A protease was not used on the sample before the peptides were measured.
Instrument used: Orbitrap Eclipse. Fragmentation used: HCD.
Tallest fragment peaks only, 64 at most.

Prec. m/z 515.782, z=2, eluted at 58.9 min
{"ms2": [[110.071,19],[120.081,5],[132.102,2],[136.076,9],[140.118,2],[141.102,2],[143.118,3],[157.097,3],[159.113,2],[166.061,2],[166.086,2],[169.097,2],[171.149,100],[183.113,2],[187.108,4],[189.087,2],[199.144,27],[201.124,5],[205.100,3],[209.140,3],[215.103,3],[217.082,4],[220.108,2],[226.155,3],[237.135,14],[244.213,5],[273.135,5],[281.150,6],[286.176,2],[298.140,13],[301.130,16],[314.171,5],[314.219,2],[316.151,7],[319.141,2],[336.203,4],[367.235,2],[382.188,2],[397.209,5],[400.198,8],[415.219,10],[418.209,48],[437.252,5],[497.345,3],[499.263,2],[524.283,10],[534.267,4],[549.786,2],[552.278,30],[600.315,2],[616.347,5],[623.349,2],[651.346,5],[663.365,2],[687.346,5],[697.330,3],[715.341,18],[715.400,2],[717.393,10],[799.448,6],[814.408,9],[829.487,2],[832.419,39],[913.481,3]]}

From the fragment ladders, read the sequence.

Neutral precursor mass: 1029.549 Da, from m/z 515.782 at charge 2+.

Reading the y ions from the C-terminus, with water plus a proton (19.018) as the start:
y2 281.150: +262.132 = possibly V + Y (order not shown)
y3 418.209: +137.059 = H
y5 616.347: +198.138 = perhaps V + V
y6 717.393: +101.046 = T
y7 832.419: +115.026 = D
Whole peptide (MH+) minus the last y ion: 198.14 = perhaps V + V

The b-ion series, read from the N-terminus, with a start of 1.007 (one proton):
b2 199.144: +198.137 = perhaps V + V
b3 314.171: +115.027 = D
b4 415.219: +101.048 = T
b(n) 913.481: +498.262 = unidentified residues
Interval from the last b ion to the full peptide (MH+ less H2O): 99.07 = V

Between the cleavages of b 913.481 and y 281.150, by the precursor mass: 163.07 = Y

Putting the steps together: {198.137}DT{198.138}HYV. This is not a full sequence.

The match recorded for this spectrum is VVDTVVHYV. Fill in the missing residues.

198.137 Da is VV, whose residues add up to 198.137.
198.138 Da is VV, whose residues add up to 198.137.
Whole peptide: calculated 1029.549 Da, measured 1029.549.

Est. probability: 0.99
Assigned peaks:
* 110.071 = imm H
* 136.076 = imm Y
* 171.149 = a2
* 183.113 = int TV-H2O
* 187.108 = int VD-CO
* 189.087 = int DT-CO
* 199.144 = b2
* 201.124 = int TV
* 209.140 = int VH-CO
* 215.103 = int VD
* 217.082 = int DT
* 237.135 = int VH
* 273.135 = int HY-CO
* 281.150 = y2
* 286.176 = a3
* 298.140 = int VDT-H2O
* 301.130 = int HY
* 314.171 = b3
* 316.151 = int VDT
* 336.203 = int VVH
* 397.209 = b4-H2O
* 400.198 = y3-H2O
* 415.219 = b4
* 418.209 = y3
* 437.252 = int TVVH
* 499.263 = y4-H2O
* 616.347 = y5
* 717.393 = y6
* 814.408 = y7-H2O
* 832.419 = y7
* 913.481 = b8